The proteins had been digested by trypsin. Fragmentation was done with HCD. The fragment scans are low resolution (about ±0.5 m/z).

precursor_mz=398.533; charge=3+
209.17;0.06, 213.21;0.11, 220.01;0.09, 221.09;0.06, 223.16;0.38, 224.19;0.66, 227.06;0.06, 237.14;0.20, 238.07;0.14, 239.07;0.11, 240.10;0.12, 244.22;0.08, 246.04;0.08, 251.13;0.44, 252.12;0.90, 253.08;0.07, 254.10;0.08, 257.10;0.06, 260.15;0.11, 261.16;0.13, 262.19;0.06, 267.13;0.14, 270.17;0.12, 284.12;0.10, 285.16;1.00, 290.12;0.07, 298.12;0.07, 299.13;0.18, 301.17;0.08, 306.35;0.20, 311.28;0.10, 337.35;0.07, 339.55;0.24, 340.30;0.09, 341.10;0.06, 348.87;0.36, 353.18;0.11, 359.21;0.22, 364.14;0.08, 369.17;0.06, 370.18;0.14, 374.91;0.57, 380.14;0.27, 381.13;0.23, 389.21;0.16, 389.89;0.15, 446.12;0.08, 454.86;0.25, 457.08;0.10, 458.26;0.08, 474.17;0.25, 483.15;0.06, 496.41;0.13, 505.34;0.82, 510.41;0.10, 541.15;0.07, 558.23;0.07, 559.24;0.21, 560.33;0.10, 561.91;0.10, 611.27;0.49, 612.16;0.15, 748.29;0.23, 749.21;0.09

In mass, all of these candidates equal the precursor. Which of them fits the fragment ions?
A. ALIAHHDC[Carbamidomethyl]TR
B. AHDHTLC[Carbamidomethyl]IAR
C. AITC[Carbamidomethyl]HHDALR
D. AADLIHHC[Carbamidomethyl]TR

The answer is C, AITC[Carbamidomethyl]HHDALR. Matched b and y ions per candidate: 7 for A, 6 for B, 12 for C and 4 for D.

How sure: almost certain, 99%
Assigned peaks: y2-18 = 270.17, y5^2 = 306.35, y3 = 359.21, y6^2 or y9^3 = 374.91, b4 = 446.12, y7^2 = 454.86, y4 = 474.17, y8^2 = 505.34, b9^2 = 510.41, y9^2 = 561.91, y5 = 611.27, y5 13C = 612.16, y6 = 748.29, y6 13C = 749.21